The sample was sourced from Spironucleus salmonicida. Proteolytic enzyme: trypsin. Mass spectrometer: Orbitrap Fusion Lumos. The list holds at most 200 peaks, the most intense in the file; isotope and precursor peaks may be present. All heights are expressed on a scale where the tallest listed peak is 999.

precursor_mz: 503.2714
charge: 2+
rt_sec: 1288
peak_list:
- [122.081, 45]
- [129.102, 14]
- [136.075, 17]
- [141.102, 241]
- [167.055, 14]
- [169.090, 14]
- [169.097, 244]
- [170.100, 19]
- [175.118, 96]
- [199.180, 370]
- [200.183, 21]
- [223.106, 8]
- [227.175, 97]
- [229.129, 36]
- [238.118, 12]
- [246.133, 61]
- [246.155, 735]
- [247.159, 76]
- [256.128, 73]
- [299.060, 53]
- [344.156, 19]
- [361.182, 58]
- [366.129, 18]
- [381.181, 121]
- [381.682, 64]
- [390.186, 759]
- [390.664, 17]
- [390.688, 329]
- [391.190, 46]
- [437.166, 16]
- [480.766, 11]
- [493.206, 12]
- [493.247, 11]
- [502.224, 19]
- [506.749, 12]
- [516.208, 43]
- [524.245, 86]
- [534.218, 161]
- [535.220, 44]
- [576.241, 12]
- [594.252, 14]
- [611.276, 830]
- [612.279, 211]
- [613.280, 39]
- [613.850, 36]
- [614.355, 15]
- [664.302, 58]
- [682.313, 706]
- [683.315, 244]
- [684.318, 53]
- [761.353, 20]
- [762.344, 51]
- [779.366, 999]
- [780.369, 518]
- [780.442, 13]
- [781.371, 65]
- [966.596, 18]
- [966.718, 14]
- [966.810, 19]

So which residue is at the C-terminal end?
Arginine [R].

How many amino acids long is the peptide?
The peptide has 9 residues.

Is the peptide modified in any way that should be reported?
No, none to report.

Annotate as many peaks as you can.
136.075: imm. Y, 141.102: int PA-CO, 169.097: int PA, 170.100: int PA isotope, 175.118: y1+, 199.180: a2+, 200.183: a2+ isotope, 227.175: b2+, 229.129: y2-NH3+, 238.118: int PAS-H2O, 246.155: y2+, 247.159: y2+ isotope, 256.128: int PAS, 344.156: y3-NH3+, 361.182: y3+, 366.129: int SYD, 381.181: y7-H2O++, 381.682: y7-H2O++ isotope, 390.186: y7++, 390.688: y7++ isotope, 391.190: y7++ 2nd isotope, 437.166: int ASYD, 524.245: y4+, 534.218: int PASYD, 535.220: int PASYD isotope, 594.252: y5-NH3+, 611.276: y5+, 612.279: y5+ isotope, 613.280: y5+ 2nd isotope, 664.302: y6-H2O+, 682.313: y6+, 683.315: y6+ isotope, 684.318: y6+ 2nd isotope, 761.353: y7-H2O+, 762.344: y7-NH3+, 779.366: y7+, 780.369: y7+ isotope, 781.371: y7+ 2nd isotope

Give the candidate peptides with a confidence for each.
1. LLPASYDAR (99%)

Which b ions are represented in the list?
b2.

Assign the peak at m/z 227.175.
The ion at m/z 227.175 is b2+, corresponding to the first 2 residues (LL), charge 1+.

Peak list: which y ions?
y1, y2, y3, y4, y5, y6 and y7.

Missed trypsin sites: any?
Count: 0.